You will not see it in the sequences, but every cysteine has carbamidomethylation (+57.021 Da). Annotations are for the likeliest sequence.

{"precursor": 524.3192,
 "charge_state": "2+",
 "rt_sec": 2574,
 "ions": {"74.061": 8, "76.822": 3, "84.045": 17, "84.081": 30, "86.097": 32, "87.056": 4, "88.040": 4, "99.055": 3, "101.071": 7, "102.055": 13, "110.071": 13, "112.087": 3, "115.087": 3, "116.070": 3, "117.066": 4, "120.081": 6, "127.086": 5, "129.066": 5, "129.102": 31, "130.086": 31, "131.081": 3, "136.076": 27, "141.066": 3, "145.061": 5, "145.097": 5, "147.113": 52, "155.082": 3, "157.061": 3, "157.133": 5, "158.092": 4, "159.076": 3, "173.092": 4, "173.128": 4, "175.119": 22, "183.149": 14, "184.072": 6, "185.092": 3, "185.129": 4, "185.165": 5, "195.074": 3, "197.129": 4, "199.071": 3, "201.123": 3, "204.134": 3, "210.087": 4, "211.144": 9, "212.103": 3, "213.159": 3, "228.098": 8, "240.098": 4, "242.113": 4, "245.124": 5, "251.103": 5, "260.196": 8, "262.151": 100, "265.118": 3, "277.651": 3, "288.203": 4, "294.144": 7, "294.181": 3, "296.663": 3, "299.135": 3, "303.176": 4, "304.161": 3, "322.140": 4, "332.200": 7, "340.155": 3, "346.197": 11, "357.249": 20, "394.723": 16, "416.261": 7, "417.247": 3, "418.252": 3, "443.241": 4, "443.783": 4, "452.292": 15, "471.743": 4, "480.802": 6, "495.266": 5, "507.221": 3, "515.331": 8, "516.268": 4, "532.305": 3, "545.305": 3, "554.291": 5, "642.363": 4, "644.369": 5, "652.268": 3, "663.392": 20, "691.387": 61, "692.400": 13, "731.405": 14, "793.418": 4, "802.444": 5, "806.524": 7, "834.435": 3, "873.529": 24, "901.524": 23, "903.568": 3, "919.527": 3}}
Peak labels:
  691.39 b7
  147.11 y1
  86.10 imm. L/I
  130.09 y1-NH3
  129.10 y1-H2O
  84.08 imm. K-NH3
  873.53 a9
  901.52 b9
  357.25 y3
  663.39 a7
  394.72 b8(2+)
  452.29 y8(2+)
  346.20 b7(2+)
  260.20 y2
  806.52 y7
  480.80 y9(2+)
  145.06 b2
  495.27 b5
  443.78 y8-NH3(2+)
  117.07 a2
  242.11 b3
  112.09 imm. R-NH3
  294.18 int PVP
  296.66 b6(2+)
  903.57 y8
Peptide matches:
* SGPPRPVPLK	99%
Formula: C48H82N14O12; Precursor mass error: +0.2 ppm; Matched intensity: 45%; From protein: NADP-dependent malic enzyme, mitochondrial (Me3, Q8BMF3); Position in protein: 38-47; Organism: Mus musculus; Stretches of unproven order: P4-R5

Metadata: This sample is of Mus musculus origin. Sample conditions: genotype: wild type. The proteins were cleaved with trypsin. The mass spectrometer used was Q Exactive Plus, with HCD as the fragmentation method.